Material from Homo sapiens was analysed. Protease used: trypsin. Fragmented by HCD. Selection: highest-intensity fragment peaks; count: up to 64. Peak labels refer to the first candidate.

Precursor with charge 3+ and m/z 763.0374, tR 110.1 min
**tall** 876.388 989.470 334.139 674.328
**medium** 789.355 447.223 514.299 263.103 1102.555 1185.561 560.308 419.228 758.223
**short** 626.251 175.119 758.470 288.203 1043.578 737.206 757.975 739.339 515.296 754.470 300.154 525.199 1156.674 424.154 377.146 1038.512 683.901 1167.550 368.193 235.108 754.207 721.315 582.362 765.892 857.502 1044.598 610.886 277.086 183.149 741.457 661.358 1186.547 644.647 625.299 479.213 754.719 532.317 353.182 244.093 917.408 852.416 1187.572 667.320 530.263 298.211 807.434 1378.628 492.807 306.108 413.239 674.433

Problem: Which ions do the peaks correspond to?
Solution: [(175.119, "y1"), (288.203, "y2"), (514.299, "y4"), (674.328, "y5"), (789.355, "y6"), (876.388, "y7"), (989.470, "y8"), (1102.555, "y9"), (625.299, "y10++"), (1378.628, "y11"), (263.103, "b2"), (334.139, "b3"), (447.223, "b4"), (560.308, "b5"), (661.358, "b6"), (1038.512, "b9"), (235.108, "a2"), (419.228, "a4"), (532.317, "a5"), (277.086, "int. EM(+15.99)"), (298.211, "int. ALI"), (300.154, "int. DAL"), (413.239, "int. DALI"), (424.154, "int. FEM(+15.99)"), (479.213, "int. TTFE"), (525.199, "int. TFEM(+15.99)")]

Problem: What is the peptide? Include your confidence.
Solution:
1. FDALITTFEM(+15.99)ILSDC(+57.02)PELR	0.99

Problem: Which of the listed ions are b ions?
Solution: b2, b3, b4, b5, b6 and b9.